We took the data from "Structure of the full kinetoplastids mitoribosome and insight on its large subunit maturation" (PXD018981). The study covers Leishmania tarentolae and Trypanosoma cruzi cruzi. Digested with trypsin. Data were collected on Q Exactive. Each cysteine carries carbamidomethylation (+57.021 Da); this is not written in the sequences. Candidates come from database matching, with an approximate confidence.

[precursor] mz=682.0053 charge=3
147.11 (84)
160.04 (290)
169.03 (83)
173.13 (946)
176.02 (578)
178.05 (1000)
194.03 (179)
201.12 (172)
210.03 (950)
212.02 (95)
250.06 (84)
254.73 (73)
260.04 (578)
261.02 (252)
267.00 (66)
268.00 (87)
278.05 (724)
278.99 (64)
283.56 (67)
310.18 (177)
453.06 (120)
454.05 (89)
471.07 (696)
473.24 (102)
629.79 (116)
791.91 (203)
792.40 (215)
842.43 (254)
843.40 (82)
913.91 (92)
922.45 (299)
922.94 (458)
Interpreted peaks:
147.11: y1
310.18: y2
473.24: y3
843.40: y6
791.91: y13²⁺
842.43: y14²⁺
922.45: y15²⁺
201.12: b2
173.13: a2
792.40: y13²⁺ iso1
922.94: y15²⁺ iso1
Suggested sequence: SLCTGERGVIQCPLYYK (confidence 0.90)
Formula: C89H142N24O27S2
Monoisotopic mass: 2042.9918 Da
Share of listed intensity explained: 32%
Organism: Trypanosoma cruzi
Precursor neutral mass: 2042.994 Da
Stretches of unproven order: S1-L2, G5-Q11, C12-L14